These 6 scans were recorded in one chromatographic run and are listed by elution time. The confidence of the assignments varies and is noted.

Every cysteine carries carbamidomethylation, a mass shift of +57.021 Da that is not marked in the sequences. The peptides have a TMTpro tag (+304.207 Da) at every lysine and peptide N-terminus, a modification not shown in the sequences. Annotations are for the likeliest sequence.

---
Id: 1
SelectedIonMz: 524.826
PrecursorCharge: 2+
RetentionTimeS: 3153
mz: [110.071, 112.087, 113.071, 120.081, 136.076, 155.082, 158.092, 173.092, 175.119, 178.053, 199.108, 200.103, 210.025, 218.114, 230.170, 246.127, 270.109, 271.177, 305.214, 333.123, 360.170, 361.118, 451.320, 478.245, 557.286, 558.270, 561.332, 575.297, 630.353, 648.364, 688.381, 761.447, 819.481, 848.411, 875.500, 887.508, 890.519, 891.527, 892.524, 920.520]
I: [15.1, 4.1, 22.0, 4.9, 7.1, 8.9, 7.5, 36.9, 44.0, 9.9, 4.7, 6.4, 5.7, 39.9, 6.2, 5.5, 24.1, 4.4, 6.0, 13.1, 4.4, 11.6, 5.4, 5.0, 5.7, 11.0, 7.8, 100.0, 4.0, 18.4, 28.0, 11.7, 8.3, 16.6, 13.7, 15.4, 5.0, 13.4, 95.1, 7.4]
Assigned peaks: 175.119 = y1; 561.332 = b3; 648.364 = b4; 761.447 = b5; 158.092 = y1-NH3; 271.177 = y2-NH3; 630.353 = b4-H2O; 112.087 = Imm-R-NH3; 305.214 = intact tag
Peptide: AANSLLR (probable, 90%)
Mods: only the fixed ones
Matched intensity: 16%
Organism: Mus musculus
Observed mass: 1047.637 Da

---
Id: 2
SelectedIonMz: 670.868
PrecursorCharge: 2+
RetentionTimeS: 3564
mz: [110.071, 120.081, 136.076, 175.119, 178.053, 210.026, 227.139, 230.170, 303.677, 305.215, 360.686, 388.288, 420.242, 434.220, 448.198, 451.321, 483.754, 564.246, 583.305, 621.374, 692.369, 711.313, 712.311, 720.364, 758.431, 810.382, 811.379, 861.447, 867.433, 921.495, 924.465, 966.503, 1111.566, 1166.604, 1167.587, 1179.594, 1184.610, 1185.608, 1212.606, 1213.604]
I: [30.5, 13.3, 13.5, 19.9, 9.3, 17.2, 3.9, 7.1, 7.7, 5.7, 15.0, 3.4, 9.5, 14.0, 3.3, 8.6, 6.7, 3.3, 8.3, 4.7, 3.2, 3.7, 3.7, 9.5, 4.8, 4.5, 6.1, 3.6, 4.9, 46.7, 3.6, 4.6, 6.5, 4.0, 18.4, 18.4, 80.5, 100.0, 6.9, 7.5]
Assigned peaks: 175.119 = y1; 621.374 = y5; 758.431 = y6; 921.495 = y7; 420.242 = b1; 583.305 = b2; 720.364 = b3; 867.433 = b4; 434.220 = b4++; 966.503 = b5; 483.754 = b5++; 692.369 = a3; 448.198 = int. YHF; 110.071 = Imm-H; 120.081 = Imm-F; 136.076 = Imm-Y; 305.215 = intact tag
Peptide: DYHFVISR (confident, 99%)
Mods: only the fixed ones
Matched intensity: 37%
Organism: Mus musculus
Observed mass: 1339.721 Da

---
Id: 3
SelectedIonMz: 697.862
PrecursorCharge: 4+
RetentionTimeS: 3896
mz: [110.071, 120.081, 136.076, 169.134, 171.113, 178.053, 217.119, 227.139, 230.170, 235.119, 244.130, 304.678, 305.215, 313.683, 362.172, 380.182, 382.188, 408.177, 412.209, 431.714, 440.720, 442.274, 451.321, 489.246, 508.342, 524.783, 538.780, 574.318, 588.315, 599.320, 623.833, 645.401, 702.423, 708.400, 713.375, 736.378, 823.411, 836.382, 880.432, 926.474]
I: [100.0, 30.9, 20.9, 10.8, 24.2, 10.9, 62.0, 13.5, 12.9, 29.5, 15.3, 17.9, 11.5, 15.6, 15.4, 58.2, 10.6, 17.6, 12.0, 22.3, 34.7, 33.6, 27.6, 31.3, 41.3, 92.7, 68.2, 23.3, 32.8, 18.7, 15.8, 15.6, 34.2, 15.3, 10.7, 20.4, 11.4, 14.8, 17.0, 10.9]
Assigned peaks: 451.321 = y1; 926.474 = y4; 442.274 = b1; 313.683 = b3++; 599.320 = b8++; 304.678 = b3-H2O++; 110.071 = Imm-H; 305.215 = intact tag
Peptide: HPSIETLDSPTGSHVEWCK (probable, 90%)
Mods: only the fixed ones
Matched intensity: 22%
Organism: Mus musculus
Observed mass: 2787.419 Da

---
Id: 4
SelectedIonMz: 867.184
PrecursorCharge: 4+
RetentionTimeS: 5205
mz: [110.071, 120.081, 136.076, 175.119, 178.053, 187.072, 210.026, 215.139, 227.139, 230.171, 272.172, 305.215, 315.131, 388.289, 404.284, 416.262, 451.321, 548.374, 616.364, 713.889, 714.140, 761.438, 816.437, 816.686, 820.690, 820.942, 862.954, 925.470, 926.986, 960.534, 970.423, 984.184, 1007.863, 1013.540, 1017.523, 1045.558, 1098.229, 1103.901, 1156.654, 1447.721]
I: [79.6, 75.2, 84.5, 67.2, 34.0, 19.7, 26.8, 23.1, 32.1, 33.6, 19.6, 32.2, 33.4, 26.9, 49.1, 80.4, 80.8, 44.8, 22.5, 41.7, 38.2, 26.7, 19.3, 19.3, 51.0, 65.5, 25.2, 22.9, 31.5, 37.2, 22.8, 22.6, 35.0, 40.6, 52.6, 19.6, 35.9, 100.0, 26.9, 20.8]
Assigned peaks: 175.119 = y1; 404.284 = b1; 616.364 = b3; 926.986 = b11++; 136.076 = Imm-Y; 305.215 = intact tag
Peptide: VPDITECKEGDVLCIYEAEM(ox)QWR (possible, 60%)
Observed mass: 3464.707 Da

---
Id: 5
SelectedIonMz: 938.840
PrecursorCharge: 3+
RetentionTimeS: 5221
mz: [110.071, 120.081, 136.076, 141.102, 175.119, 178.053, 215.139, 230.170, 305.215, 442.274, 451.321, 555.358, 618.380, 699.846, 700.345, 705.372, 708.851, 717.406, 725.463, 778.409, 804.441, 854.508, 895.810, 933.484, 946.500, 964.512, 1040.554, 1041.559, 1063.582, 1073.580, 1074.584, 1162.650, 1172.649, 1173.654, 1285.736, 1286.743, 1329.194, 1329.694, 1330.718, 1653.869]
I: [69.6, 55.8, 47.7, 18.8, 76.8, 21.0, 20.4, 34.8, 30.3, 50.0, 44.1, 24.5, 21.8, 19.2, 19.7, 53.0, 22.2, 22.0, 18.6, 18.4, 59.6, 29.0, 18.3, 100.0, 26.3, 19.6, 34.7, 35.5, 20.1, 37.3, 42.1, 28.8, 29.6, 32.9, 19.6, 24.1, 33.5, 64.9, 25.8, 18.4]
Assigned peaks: 175.119 = y1; 717.406 = y7; 1040.554 = y10; 618.380 = b3; 778.409 = b4; 964.512 = b6; 1063.582 = b7; 1162.650 = b8; 946.500 = b6-H2O; 120.081 = Imm-F; 305.215 = intact tag; 1041.559 = y10 iso1
Peptide: LAECVSVVPVTVESPPEPGAVAFR (probable, 90%)
Mods: only the fixed ones
Matched intensity: 28%
Organism: Mus musculus
Observed mass: 2813.498 Da

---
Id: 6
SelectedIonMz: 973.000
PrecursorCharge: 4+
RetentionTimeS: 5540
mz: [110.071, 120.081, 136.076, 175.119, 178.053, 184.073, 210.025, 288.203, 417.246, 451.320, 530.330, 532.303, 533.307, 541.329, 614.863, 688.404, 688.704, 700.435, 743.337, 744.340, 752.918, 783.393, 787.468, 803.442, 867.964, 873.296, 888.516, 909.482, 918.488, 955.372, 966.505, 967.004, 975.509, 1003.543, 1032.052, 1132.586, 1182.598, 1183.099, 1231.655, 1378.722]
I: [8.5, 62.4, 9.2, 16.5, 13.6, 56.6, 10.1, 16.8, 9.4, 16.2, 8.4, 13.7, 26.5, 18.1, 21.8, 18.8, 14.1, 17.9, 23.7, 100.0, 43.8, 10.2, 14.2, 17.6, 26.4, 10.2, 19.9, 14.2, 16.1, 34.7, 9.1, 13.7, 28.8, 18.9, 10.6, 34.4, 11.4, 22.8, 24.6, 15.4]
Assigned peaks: 175.119 = y1; 288.203 = y2; 417.246 = y3; 530.330 = y4; 700.435 = y6; 787.468 = y7; 888.516 = y8; 1003.543 = y9; 1132.586 = y10; 1231.655 = y11; 1378.722 = y12; 541.329 = b4++; 614.863 = b5++; 688.404 = b6++; 752.918 = b7++; 803.442 = b8++; 867.964 = b9++; 918.488 = b10++; 975.509 = b11++; 1032.052 = b12++; 1182.598 = b15++; 909.482 = b10-H2O++; 966.505 = b11-H2O++; 967.004 = b11-NH3++; 120.081 = Imm-F; 1183.099 = b15++ iso1
Peptide: KTQDFFETETNLGEDFFVEDTSGLLELR (confident, 99%)
Mods: only the fixed ones
Matched intensity: 61%
Organism: Mus musculus
Observed mass: 3887.971 Da

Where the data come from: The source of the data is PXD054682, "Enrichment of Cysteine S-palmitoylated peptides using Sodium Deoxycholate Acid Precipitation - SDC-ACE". Organisms in this study: Acyrthosiphon pisum and Mus musculus. The study introduces SDC-ACE, an enrichment method for S-palmitoylated peptides based on their co-precipitation with sodium deoxycholate under acidic conditions. It is applied to mouse brain, to six mouse tissues compared by TMTpro labelling, and to brains of diabetic db/db mice versus wild type. Sample details: material: tissue membrane protein fraction (pooled TMT mix of six tissues); tmt channels: kidney, heart, brain, liver, brown adipose tissue, white adipose tissue (2 replicates each), tissue mixture; extract: SDC-ACE enriched de-palmitoylated peptides; method: TMTpro labelling, high pH RP fractionation, Orbitrap Exploris 480, HCD; fraction: high pH fraction 04. Digestion protease: trypsin. The fragmentation method was HCD.